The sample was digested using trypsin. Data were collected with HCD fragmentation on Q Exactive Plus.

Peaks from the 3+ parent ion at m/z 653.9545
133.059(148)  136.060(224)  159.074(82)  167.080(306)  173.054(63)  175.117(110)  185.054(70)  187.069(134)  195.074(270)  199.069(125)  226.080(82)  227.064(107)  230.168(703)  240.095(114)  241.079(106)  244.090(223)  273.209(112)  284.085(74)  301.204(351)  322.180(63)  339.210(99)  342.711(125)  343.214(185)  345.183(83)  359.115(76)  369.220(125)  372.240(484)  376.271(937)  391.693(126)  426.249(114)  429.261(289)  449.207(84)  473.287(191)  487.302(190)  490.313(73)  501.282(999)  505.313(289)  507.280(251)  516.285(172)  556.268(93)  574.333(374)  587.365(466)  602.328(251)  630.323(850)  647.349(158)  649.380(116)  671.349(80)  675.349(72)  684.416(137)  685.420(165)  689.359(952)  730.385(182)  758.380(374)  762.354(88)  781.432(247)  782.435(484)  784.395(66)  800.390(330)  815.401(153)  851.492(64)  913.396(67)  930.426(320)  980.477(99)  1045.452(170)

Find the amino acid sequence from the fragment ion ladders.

Neutral precursor mass: 1958.842 Da, from m/z 653.9545 at charge 3+.

From a start of one proton (1.007), the b ions read from the N-terminal end:
b1 301.204: +300.197 = A with the terminal +229.16
b2 372.240: +71.036 = A
b3 501.282: +129.042 = E
b4 630.323: +129.041 = E
b5 758.380: +128.057 = Q
b6 815.401: +57.021 = G
b7 930.426: +115.025 = D
b8 1045.452: +115.026 = D
MH+ - H2O - last b ion: 896.39 = an open gap

Sequence with mass gaps: [+229.1629]-AAEEQGDD{896.39}.

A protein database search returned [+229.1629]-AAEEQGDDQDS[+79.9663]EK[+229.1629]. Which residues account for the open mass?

896.39 Da is QDS[+79.9663]EK[+229.1629], whose residues add up to 896.384.
The peptide's calculated mass is 1958.851 Da.

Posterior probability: 90%
Ions assigned: 501.28: b3 | 689.36: y4-H3PO4 | 376.27: y1 | 630.32: b4 | 230.17: cleaved tag | 372.24: b2 | 758.38: b5 | 574.33: y3-H3PO4 | 301.20: b1 | 930.43: b7 | 505.31: y2 | 602.33: a4 | 244.09: int DQ | 473.29: a3 | 487.30: y2-H2O | 730.39: a5 | 1045.45: b8 | 815.40: b6 | 273.21: a1 | 345.18: y4-H3PO4(2+) | 359.12: int DDQ | 913.40: b7-NH3 | 173.05: int GD